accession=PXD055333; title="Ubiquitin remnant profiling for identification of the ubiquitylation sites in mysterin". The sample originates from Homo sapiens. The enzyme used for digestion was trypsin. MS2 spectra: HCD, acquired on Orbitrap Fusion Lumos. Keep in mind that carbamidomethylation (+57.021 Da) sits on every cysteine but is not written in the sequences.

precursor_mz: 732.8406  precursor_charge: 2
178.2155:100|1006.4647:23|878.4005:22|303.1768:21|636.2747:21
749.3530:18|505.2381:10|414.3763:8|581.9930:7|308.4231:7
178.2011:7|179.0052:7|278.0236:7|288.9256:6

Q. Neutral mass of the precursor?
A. The value is 1463.667 Da, the product of (m/z − 1.00728) and 2.

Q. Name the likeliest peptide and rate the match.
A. (ac)-SSK(gg)QEIMSDQR
Confidence in the match: 0.99
Other candidates: none found

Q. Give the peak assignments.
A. 303.18 [y2], 505.24 [y4], 636.27 [y5], 749.35 [y6], 878.40 [y7], 1006.46 [y8]